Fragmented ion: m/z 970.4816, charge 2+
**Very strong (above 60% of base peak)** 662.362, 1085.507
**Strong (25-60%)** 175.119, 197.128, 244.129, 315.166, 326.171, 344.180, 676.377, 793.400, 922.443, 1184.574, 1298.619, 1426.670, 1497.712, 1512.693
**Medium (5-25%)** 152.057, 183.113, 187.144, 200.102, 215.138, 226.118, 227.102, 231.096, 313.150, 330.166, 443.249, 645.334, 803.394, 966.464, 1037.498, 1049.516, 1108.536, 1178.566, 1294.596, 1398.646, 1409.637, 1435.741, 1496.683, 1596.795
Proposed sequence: LTEVAQNVYEMPGGLYR (prob. 0.99)
Calculated monoisotopic mass: 1938.9509 Da
Share of listed intensity explained: 65%
Cleavages seen: 11 of 16
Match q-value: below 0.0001
Species: Ruegeria pomeroyi
Observed mass: 1938.949 Da
Peaks accounted for: {"y1 +R": 175.119, "y6": 662.362, "y7 +M": 793.400, "y8 +E": 922.443, "y9 +Y": 1085.507, "y10 +V": 1184.574, "y11 +N": 1298.619, "y12 +Q": 1426.670, "y13 +A": 1497.712, "b2 +LT": 215.138, "b3 +E": 344.180, "b4 +V": 443.249, "y6-NH3": 645.334, "y12-NH3": 1409.637, "b2-H2O": 197.128, "b3-H2O": 326.171, "a2": 187.144, "internal-AQ": 200.102, "internal-TE": 231.096, "internal-TEV": 330.166}

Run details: The study covers Alteromonas macleodii and Ruegeria pomeroyi DSS-3. The sample: strain: DSS-3; material: cells; medium: glucose + acetate. The digesting enzyme was trypsin. Source instrument: Orbitrap Fusion.